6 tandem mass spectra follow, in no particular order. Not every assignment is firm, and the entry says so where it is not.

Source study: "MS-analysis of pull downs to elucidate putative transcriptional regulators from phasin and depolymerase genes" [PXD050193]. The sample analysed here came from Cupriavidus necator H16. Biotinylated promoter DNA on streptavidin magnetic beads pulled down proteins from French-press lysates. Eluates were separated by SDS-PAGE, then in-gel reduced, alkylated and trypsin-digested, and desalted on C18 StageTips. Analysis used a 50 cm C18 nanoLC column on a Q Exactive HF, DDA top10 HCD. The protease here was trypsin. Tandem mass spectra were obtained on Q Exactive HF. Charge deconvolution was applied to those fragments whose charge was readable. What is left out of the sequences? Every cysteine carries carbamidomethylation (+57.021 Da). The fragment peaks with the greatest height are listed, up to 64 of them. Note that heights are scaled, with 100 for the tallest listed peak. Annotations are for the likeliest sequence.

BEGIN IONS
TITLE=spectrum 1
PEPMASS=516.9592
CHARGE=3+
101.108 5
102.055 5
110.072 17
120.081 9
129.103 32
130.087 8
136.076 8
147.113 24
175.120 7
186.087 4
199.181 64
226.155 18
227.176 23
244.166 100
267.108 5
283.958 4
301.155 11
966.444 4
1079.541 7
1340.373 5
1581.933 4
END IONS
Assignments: 101.108 = imm. K, 102.055 = imm. E, 110.072 = imm. H, 129.103 = y1-18, 130.087 = y1-17, 147.113 = y1, 199.181 = a2, 226.155 = y2-18, 227.176 = b2, 244.166 = y2, 267.108 = int EH
Rank 1: ILLLDEHTAALDPK (tentative, 60%); or other (tentative, 40%)
Precursor neutral mass: 1547.856 Da

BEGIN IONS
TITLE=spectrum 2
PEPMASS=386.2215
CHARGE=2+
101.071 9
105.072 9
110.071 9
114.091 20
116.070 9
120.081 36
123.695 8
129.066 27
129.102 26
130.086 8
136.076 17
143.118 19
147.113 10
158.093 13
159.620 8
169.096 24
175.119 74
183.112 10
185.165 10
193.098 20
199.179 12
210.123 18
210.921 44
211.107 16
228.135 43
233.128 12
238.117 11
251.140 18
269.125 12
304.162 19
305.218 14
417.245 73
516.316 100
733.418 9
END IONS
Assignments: nothing assigned
Rank 1: no confident match
Precursor neutral mass: 770.428 Da

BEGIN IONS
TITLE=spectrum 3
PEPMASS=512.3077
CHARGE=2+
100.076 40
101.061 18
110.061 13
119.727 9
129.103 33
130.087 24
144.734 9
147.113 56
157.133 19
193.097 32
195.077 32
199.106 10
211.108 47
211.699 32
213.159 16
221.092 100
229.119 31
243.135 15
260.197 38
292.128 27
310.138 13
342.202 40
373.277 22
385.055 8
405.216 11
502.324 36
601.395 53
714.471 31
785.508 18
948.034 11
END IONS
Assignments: nothing assigned
Rank 1: unknown
Precursor neutral mass: 1022.601 Da

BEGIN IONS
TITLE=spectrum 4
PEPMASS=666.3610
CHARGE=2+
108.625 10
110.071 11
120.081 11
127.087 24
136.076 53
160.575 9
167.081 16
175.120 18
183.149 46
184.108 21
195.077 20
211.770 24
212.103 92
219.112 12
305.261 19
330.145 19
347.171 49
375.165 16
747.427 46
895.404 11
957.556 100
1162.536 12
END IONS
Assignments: nothing assigned
Rank 1: no reliable match
Precursor neutral mass: 1330.707 Da

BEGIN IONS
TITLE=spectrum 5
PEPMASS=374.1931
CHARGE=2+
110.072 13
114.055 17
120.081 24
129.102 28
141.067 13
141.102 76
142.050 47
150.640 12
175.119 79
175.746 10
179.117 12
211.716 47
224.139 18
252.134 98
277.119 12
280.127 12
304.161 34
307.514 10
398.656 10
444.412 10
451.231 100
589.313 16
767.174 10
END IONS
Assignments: nothing assigned
Rank 1: no peptide assigned
Precursor neutral mass: 746.372 Da

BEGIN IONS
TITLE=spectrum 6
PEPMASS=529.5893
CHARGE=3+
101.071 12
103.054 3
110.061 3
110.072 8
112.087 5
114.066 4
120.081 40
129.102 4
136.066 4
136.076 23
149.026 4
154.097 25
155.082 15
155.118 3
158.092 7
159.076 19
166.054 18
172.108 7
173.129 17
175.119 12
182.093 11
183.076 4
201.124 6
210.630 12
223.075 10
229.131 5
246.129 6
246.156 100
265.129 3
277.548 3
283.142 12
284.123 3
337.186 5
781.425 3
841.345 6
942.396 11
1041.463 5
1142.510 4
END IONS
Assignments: nothing assigned
Rank 1: no confident match
Precursor neutral mass: 1585.746 Da